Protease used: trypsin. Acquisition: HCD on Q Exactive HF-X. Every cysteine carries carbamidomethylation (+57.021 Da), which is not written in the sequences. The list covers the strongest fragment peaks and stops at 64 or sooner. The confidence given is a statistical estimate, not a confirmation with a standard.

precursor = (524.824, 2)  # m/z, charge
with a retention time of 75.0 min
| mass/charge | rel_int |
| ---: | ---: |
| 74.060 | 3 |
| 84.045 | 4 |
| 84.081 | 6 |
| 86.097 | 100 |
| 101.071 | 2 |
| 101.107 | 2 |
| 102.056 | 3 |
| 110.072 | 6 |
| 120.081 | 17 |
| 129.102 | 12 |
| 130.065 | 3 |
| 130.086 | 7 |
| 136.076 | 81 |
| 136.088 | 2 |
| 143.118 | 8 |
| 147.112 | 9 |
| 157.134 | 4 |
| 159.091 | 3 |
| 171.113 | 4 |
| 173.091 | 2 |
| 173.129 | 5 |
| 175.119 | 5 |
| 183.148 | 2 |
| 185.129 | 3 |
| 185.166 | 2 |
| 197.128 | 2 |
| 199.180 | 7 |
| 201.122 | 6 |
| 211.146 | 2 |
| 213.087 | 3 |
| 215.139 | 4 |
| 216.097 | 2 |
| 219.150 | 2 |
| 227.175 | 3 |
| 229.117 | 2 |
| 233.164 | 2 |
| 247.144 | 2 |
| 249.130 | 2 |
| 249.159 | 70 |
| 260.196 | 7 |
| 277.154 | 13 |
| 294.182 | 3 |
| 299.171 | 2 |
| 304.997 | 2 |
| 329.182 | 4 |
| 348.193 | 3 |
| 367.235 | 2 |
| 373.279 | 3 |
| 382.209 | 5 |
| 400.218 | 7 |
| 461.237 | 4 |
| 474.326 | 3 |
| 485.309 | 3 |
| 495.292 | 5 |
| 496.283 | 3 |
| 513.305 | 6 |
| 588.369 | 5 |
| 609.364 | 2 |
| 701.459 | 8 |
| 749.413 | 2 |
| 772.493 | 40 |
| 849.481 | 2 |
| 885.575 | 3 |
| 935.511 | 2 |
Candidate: YIALNTLLK, confident
Modifications: none
Elemental formula: C50H85N11O13
Calculated monoisotopic mass: 1047.6328 Da
Intensity explained: 76%
Bonds covered: 8 of 8
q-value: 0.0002
Measured neutral mass: 1047.633 Da
Residues whose order the peaks leave open: none
Assigned peaks: 147.11 -> y1, 260.20 -> y2, 373.28 -> y3, 474.33 -> y4, 588.37 -> y5, 701.46 -> y6, 772.49 -> y7, 885.58 -> y8, 277.15 -> b2, 348.19 -> b3, 129.10 -> y1-H2O, 130.09 -> y1-NH3, 249.16 -> a2, 157.13 -> internal-IA-CO, 185.13 -> internal-IA, 197.13 -> internal-TL-H2O, 199.18 -> internal-LL-CO, 215.14 -> internal-TL, 216.10 -> internal-NT, 227.18 -> internal-LL, 299.17 -> internal-ALN, 329.18 -> internal-LNT, 400.22 -> internal-ALNT, 74.06 -> imm. T, 84.08 -> imm. K-NH3, 86.10 -> imm. L/I, 101.11 -> imm. K, 136.08 -> imm. Y